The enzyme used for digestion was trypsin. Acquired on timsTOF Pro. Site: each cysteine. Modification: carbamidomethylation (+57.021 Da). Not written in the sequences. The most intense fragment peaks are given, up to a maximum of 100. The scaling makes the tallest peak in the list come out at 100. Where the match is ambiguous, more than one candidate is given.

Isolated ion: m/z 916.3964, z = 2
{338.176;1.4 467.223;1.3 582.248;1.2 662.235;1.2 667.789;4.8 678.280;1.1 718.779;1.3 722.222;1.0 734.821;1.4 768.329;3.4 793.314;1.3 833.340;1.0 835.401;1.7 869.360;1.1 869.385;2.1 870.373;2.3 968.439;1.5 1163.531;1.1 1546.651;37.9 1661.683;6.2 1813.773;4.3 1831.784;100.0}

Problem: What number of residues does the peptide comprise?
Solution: It has 16 residues.

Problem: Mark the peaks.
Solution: [(338.18, "y2 +YR"), (467.22, "y3 +E"), (582.25, "y4 +D"), (768.33, "y5 +W"), (869.39, "y6 +T"), (968.44, "y7 +V"), (667.79, "y11++"), (1546.65, "y13 +PD"), (1661.68, "y14 +D"), (1831.78, "precursor")]

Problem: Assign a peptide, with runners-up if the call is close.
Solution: AVDPDGDGHVTWDEYR, 0.99

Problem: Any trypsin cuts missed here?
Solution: Missed cleavages: none.